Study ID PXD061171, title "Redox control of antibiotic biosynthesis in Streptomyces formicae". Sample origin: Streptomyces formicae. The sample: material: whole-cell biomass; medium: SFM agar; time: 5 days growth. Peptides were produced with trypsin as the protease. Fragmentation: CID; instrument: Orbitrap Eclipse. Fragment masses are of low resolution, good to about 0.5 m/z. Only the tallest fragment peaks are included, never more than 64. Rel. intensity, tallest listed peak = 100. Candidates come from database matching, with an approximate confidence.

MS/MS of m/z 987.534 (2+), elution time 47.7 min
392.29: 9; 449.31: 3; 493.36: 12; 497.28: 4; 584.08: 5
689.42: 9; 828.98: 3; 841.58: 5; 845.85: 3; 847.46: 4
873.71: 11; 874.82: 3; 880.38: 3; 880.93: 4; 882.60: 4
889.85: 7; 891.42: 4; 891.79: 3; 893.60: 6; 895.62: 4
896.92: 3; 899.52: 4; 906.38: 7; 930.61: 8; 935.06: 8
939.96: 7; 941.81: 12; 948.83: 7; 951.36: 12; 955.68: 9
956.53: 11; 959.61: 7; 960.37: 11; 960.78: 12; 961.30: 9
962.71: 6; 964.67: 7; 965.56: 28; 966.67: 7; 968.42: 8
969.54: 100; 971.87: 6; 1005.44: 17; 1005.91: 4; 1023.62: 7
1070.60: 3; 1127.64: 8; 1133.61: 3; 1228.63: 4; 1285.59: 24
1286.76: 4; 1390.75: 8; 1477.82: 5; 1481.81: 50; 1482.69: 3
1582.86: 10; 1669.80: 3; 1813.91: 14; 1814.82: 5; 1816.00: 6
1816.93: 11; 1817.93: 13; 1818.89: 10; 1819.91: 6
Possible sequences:
  [TMTpro]-STPVGTGTGAGTVSPGPAR	99%
PTMs: a TMTpro tag on the N-terminus
Monoisotopic mass: 1973.0503 Da
Cleavages seen: 10 of 18
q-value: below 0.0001
Protein: Putative membrane protein (KY5_3624, A0A291QAJ4)
Residues: 6-24
Measured neutral mass: 1973.053 Da
Assigned peaks: y5 497.28 | y9 841.58 | y11 969.54 | y12 1070.60 | y13 1127.64 | y14 1228.63 | y15 1285.59 | y17 1481.81 | y18 1582.86 | b1 392.29 | b2 493.36 | b4 689.42 | b6 847.46 | b8 1005.44 | b10 1133.61 | b13 1390.75 | b14 1477.82 | y15 M+1 1286.76 | y17 M+1 1482.69